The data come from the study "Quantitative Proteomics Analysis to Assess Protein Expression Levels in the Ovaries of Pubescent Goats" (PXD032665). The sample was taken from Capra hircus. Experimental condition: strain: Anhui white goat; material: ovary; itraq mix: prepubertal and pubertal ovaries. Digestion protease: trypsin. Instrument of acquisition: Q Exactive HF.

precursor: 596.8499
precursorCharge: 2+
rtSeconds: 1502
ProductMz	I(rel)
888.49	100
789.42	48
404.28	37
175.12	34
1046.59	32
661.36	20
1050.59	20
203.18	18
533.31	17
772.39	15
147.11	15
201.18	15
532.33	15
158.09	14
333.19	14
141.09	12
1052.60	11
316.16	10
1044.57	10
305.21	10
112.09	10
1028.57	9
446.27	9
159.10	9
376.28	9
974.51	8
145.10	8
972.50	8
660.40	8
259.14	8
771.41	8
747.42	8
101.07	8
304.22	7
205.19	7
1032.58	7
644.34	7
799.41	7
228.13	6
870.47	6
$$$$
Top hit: [iTRAQ8plex]-VQQSLGTR, probability 99%
Monoisotopic mass: 1191.6878 Da
Precursor error: -2.2 ppm
Matched intensity: 48%
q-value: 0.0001
Order not fixed by the main ion series: G6-T7
Peak assignments:
y7: 789.42
b1: 404.28
y1: 175.12
y6: 661.36
y5: 533.31
y7-NH3: 772.39
b2: 532.33
y1-NH3: 158.09
y3: 333.19
y3-NH3: 316.16
imm(R-NH3): 112.09
y4: 446.27
a1: 376.28
b3: 660.40
y2-NH3: 259.14
y7-H2O: 771.41
b4: 747.42
imm(Q): 101.07
y6-NH3: 644.34